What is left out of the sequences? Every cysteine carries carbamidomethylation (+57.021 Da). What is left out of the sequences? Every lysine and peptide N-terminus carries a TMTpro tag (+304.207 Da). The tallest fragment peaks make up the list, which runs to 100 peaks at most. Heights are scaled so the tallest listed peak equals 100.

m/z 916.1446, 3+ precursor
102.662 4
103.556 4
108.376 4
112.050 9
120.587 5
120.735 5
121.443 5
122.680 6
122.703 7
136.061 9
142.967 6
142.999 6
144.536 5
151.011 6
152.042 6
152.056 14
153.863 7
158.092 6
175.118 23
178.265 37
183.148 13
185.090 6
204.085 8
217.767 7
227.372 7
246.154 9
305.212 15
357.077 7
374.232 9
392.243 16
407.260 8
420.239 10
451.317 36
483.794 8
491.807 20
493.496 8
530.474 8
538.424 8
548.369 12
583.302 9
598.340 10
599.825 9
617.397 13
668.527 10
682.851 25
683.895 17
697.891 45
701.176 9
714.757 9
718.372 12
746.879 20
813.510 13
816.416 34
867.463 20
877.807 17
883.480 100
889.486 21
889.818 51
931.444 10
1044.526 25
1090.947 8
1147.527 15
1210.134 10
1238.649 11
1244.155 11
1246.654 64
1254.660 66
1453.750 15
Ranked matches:
1) VGRPS[+79.9663]NIGQAQPIIDQLAEEAR [firm]
Formula: C108[13C]7H194N33[15N]2O40P
Calculated monoisotopic mass: 2745.4135 Da
Bond coverage: 10 of 21
Measured neutral mass: 2745.412 Da
Fragment annotation:
m/z 158.092: y1-17
m/z 175.118: y1
m/z 246.154: y2
m/z 305.212: tag ion
m/z 392.243: b5-98^2
m/z 583.302: b8^2
m/z 598.340: b9-98^2
m/z 617.397: b3
m/z 682.851: b10^2
m/z 697.891: b11-98^2
m/z 718.372: y13-18^2
m/z 746.879: b11^2
m/z 816.416: y7
m/z 867.463: y16-18^2
m/z 883.480: precursor-98^3
m/z 931.444: y8
m/z 1044.526: y9
m/z 1254.660: y11
m/z 1453.750: y13

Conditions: Sample conditions: fraction: 1. Digestion protease: trypsin. Fragmentation used: HCD.